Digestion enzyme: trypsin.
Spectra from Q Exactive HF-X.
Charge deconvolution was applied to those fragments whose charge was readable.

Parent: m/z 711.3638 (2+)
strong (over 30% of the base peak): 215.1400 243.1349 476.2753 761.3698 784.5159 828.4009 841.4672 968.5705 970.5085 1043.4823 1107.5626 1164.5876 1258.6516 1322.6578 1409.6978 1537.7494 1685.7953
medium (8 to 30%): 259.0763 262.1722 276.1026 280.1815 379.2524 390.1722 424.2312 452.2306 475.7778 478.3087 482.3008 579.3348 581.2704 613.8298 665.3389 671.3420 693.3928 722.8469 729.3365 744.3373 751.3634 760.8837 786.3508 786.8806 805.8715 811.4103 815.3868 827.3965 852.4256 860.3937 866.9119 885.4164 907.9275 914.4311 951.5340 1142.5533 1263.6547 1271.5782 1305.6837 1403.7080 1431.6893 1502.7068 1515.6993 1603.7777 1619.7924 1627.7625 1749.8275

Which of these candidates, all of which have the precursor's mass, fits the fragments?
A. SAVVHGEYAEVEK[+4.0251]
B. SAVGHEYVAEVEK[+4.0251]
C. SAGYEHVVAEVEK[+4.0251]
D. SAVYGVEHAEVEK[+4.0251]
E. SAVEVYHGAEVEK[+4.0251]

Select B (SAVGHEYVAEVEK[+4.0251]). Match counts for b and y ions: 9 for A, 15 for B, 9 for C, 9 for D and 10 for E.

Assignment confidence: near certain, 99%
Peak labels: 280.1815 y2; 379.2524 y3; 579.3348 y5; 841.4672 y7; 970.5085 y8; 1107.5626 y9; 1164.5876 y10; 1263.6547 y11; 452.2306 b5; 581.2704 b6; 744.3373 b7; 914.4311 b9; 1043.4823 b10; 1142.5533 b11; 1271.5782 b12; 262.1722 y2-H2O; 424.2312 a5